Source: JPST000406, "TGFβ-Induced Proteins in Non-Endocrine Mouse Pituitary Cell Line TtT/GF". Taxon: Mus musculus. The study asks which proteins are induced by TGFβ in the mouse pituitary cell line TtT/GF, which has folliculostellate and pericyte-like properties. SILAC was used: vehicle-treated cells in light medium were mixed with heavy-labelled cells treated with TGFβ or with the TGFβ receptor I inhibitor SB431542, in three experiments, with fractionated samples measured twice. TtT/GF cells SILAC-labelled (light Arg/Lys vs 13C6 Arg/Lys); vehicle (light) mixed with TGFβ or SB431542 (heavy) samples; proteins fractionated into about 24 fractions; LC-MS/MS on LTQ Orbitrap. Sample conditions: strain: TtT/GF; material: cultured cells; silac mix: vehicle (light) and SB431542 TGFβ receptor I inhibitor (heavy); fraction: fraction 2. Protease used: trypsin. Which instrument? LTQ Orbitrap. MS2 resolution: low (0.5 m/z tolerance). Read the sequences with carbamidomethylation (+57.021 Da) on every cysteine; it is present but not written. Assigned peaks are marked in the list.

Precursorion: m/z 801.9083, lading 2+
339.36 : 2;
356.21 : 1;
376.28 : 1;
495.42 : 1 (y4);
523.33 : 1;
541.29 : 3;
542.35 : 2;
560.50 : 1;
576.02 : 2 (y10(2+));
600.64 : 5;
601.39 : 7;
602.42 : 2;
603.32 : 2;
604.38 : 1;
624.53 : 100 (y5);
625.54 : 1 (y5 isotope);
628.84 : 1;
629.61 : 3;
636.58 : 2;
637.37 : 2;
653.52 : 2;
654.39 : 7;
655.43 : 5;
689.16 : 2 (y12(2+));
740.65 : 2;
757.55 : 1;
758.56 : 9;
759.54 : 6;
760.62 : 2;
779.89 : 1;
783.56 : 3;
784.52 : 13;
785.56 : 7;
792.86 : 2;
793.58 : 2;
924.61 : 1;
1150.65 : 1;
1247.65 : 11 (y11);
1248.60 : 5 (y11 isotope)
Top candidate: ILEPPEGQDEGVWK(+6) (confidence 99%)
Modified residues: a heavy SILAC label on K14 | Chemical formula: C66[13C]6H109N17O24 | Monoisotopic mass: 1601.8033 Da | Bond coverage: 5 of 13 | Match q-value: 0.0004 | Source protein: MOB-like protein phocein (Mob4, Q6PEB6) | Position in protein: 57-70 | Organism: Mus musculus